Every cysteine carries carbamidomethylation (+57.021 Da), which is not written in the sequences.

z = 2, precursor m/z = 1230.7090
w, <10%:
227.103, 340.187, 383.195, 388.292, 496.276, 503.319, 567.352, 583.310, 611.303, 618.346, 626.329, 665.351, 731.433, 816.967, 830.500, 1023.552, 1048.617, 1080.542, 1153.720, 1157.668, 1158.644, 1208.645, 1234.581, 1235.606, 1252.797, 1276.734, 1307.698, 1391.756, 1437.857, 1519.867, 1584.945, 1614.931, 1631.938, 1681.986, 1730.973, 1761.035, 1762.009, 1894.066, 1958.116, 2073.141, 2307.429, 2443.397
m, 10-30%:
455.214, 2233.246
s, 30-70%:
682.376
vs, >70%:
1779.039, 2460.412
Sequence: VKPELDPPFGQVPLLVIDDKIK
Match probability: 99%
PTMs: none; Elemental formula: C116H190N26O32; Matched intensity: 89%; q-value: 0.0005; Protein: Glutathione transferase (NEMVEDRAFT_v1g113255, A7SCI4); Order not fixed by the main ion series: V1-K2, P3-L5, G10-Q11, P13-L15, K20-I21
Explained peaks:
- int(PE), 227.103
- int(PEL), 340.187
- y(3), 388.292
- int(PELD), 455.214
- y(4), 503.319
- b(5), 567.352
- y(5), 618.346
- int(PPFGQV), 626.329
- b(6)-17, 665.351
- b(6), 682.376
- y(6), 731.433
- y(7), 830.500
- b(9), 1023.552
- y(10), 1153.720
- b(21)(2+), 1157.668
- b(11), 1208.645
- y(11), 1252.797
- b(12), 1307.698
- y(13), 1437.857
- y(14), 1584.945
- y(15), 1681.986
- y(16)-18, 1761.035
- y(16)-17, 1762.009
- y(16), 1779.039
- y(17), 1894.066
- b(18), 1958.116
- b(19), 2073.141
- y(20), 2233.246
- precursor, 2460.412

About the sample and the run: Sample origin: Nematostella vectensis. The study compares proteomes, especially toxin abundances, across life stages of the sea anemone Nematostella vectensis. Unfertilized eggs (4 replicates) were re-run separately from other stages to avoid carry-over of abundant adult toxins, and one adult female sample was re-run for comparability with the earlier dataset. Digestion protease: trypsin. Instrument of acquisition: Q Exactive. Fragment peaks have been charge-reduced to 1+ wherever their charge could be determined.